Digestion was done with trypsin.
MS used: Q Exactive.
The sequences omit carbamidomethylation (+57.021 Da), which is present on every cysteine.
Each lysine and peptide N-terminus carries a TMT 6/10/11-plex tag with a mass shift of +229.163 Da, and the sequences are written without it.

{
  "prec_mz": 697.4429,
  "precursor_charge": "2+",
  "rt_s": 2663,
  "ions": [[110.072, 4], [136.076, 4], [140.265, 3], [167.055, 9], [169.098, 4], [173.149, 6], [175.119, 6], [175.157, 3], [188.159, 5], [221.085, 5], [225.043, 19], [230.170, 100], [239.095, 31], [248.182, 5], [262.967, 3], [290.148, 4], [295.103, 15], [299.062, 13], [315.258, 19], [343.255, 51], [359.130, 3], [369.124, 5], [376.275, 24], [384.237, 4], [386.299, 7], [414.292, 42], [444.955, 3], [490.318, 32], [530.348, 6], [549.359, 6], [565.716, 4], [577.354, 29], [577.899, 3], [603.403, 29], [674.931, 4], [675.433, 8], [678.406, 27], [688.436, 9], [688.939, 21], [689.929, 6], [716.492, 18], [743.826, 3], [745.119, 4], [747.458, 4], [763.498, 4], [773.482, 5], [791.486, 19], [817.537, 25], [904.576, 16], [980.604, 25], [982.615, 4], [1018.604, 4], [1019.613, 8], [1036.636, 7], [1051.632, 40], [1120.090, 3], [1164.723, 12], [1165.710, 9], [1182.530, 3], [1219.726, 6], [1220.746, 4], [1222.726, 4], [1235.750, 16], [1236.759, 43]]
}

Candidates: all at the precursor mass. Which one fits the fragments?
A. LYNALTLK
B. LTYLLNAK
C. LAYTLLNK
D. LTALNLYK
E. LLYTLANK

Answer: C

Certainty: near certain
Fragment annotation: 376.28: y1 | 490.32: y2 | 603.40: y3 | 716.49: y4 | 817.54: y5 | 980.60: y6 | 1051.63: y7 | 343.26: b1 | 414.29: b2 | 577.35: b3 | 678.41: b4 | 791.49: b5 | 904.58: b6 | 1018.60: b7 | 773.48: b5-H2O | 315.26: a1 | 386.30: a2 | 549.36: a3 | 688.44: precursor-H2O^2 | 688.94: precursor-NH3^2 | 136.08: immonium Y | 230.17: cleaved tag